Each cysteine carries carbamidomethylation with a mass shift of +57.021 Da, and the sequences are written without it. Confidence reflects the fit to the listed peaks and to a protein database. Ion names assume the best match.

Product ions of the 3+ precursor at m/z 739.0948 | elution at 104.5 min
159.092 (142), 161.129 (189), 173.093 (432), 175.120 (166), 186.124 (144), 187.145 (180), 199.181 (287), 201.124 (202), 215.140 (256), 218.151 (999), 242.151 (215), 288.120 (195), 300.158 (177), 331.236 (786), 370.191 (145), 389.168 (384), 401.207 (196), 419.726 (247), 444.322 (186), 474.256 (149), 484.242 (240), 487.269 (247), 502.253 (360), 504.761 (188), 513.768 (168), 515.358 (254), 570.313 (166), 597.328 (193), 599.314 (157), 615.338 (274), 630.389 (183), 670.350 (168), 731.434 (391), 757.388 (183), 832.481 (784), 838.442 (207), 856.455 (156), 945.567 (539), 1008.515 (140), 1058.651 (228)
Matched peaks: no ion series assigned
Top candidate: none found
Observed mass: 2214.263 Da

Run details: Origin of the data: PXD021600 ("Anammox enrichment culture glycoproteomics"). Species listed for the study: Candidatus Kuenenia stuttgartensis and Candidatus Brocadia sapporoensis. Sample details: material: enrichment culture biomass. Cleaved with trypsin. Instrument: Q Exactive; fragmentation: HCD.